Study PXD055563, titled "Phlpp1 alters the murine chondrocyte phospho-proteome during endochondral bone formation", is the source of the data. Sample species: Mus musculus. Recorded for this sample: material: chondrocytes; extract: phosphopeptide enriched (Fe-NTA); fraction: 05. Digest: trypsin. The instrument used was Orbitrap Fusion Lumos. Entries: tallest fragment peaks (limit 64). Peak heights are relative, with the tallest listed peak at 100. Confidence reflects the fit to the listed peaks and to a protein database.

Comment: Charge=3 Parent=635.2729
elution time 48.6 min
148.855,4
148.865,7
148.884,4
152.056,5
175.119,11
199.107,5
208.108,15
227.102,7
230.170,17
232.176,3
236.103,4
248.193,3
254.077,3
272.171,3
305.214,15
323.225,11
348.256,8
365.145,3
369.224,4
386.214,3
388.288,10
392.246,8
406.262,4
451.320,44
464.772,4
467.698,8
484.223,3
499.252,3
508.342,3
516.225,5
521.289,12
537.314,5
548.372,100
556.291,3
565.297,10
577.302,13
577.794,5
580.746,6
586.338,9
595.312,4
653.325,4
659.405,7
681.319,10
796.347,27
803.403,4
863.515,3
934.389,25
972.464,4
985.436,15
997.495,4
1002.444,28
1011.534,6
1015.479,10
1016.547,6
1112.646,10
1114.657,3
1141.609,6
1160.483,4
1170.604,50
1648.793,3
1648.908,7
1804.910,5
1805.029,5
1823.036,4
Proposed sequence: [+304.2071]-SEC[+57.0215]DS[+79.9663]S[+79.9663]PEPK[+304.2071] - near certain, 99%
Formula: C60[13C]14H122N14[15N]4O33P2S; Theoretical neutral mass: 1902.7969 Da; Precursor error: -0.0 ppm; Explained intensity: 35%; Protein's organism: Mus musculus; Order not shown by the fragments: S5-E8
Assignments:
148.855,4 = ?
148.865,7 = ?
148.884,4 = ?
152.056,5 = ?
175.119,11 = ?
199.107,5 = ?
208.108,15 = ?
227.102,7 = ?
230.170,17 = ?
232.176,3 = ?
236.103,4 = ?
248.193,3 = ?
254.077,3 = ?
272.171,3 = ?
305.214,15 = cleaved tag
323.225,11 = ?
348.256,8 = ?
365.145,3 = ?
369.224,4 = ?
386.214,3 = ?
388.288,10 = ?
392.246,8 = b1
406.262,4 = ?
451.320,44 = y1
464.772,4 = ?
467.698,8 = ?
484.223,3 = ?
499.252,3 = ?
508.342,3 = ?
516.225,5 = ?
521.289,12 = b2
537.314,5 = ?
548.372,100 = y2
556.291,3 = ?
565.297,10 = ?
577.302,13 = ?
577.794,5 = ?
580.746,6 = ?
586.338,9 = ?
595.312,4 = ?
653.325,4 = a3
659.405,7 = y3-H2O
681.319,10 = b3
796.347,27 = b4
803.403,4 = ?
863.515,3 = ?
934.389,25 = ?
972.464,4 = ?
985.436,15 = ?
997.495,4 = ?
1002.444,28 = ?
1011.534,6 = ?
1015.479,10 = ?
1016.547,6 = ?
1112.646,10 = ?
1114.657,3 = ?
1141.609,6 = ?
1160.483,4 = ?
1170.604,50 = ?
1648.793,3 = ?
1648.908,7 = ?
1804.910,5 = ?
1805.029,5 = ?
1823.036,4 = ?